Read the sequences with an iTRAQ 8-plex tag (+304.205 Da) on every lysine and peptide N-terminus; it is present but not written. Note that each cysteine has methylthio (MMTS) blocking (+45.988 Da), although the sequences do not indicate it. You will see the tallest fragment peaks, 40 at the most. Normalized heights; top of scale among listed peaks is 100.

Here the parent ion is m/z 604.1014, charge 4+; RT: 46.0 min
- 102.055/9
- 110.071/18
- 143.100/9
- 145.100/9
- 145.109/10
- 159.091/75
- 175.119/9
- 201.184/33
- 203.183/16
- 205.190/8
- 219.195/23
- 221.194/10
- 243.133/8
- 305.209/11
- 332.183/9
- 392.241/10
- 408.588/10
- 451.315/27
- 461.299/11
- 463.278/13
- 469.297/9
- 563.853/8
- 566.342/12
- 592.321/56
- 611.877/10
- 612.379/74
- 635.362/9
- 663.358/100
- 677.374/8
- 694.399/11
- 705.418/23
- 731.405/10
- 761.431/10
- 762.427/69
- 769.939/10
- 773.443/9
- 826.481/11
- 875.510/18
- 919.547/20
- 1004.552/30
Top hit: SAEAVLEWPKQDK
Chance of being right: 99%
Mods: only the fixed ones
Formula: C88[13C]21H177N26[15N]3O31
Calculated mass: 2412.3781 Da
Precursor mass error: -0.7 ppm
Cleavages seen: 12 of 12
Measured neutral mass: 2412.376 Da
Order not shown by the fragments: none
Fragment annotation:
ion	m/z
imm E	102.055
imm W	159.091
int(LE)	243.133
tag ion	305.209
b(1)	392.241
y(5)+++	408.588
y(1)	451.315
b(2)	463.278
y(4)++	563.853
y(2)	566.342
b(3)	592.321
y(5)++	612.379
a(4)	635.362
b(4)	663.358
y(3)-NH3	677.374
y(3)	694.399
y(6)++	705.418
y(7)-NH3++	761.431
b(5)	762.427
y(7)++	769.939
int(PKQD)	773.443
y(8)++	826.481
b(6)	875.510
b(7)	1004.552

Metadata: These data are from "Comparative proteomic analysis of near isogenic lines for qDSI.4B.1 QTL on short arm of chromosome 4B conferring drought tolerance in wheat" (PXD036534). The origin of the sample is Triticum aestivum. Conditions of this sample: strain: near-isogenic line pair qDSI.4B.1-8; material: flag leaf; time: 7 days after anthesis; fraction: 8. Digestion enzyme: trypsin. The instrument was Q Exactive HF.